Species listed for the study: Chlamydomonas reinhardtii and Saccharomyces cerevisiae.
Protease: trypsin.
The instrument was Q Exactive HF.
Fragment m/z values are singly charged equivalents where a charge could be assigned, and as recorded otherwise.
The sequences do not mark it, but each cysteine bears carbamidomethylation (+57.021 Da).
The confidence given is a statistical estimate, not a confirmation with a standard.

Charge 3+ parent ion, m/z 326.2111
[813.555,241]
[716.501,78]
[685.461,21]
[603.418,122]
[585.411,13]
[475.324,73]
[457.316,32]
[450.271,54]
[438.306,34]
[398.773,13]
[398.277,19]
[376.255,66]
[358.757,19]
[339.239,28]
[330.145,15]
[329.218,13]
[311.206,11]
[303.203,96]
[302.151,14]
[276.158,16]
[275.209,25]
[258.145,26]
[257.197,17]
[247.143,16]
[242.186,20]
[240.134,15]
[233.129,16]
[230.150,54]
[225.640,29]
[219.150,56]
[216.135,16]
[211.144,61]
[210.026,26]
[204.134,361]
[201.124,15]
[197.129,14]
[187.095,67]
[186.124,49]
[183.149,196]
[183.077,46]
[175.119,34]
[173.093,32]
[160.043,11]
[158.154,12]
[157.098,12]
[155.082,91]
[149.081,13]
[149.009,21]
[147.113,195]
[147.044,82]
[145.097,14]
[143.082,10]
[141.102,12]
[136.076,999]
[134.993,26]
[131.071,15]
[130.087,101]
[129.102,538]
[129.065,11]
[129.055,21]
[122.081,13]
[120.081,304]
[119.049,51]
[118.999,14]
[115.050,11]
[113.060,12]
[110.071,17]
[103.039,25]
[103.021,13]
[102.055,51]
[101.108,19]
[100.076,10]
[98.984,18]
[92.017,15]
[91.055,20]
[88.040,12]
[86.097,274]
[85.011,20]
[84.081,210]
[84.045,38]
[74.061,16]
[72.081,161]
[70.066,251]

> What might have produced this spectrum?
YPLKVTKK
Match probability: 99%

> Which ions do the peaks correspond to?
70.066 -> imm P | 72.081 -> imm V | 74.061 -> y1++ | 84.081 -> imm K-NH3 | 86.097 -> imm L/I | 101.108 -> imm K | 129.102 -> y1-H2O | 130.087 -> y1-NH3 | 136.076 -> imm Y | 147.113 -> y1 | 183.149 -> internal PL-CO | 201.124 -> internal VT | 211.144 -> internal PL | 230.150 -> internal TK | 233.129 -> a2 | 242.186 -> internal LK | 257.197 -> y2-H2O | 275.209 -> y2 | 311.206 -> internal KVT-H2O | 329.218 -> internal KVT | 339.239 -> internal PLK | 358.757 -> y6++ | 376.255 -> y3 | 398.277 -> y7-H2O++ | 398.773 -> y7-NH3++ | 438.306 -> internal PLKV | 457.316 -> y4-H2O | 475.324 -> y4 | 585.411 -> y5-H2O | 603.418 -> y5 | 716.501 -> y6 | 813.555 -> y7

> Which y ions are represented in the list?
y1, y2, y3, y4, y5, y6 and y7.

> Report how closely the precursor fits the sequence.
Theoretical m/z 326.2112; mass error -0.2 ppm.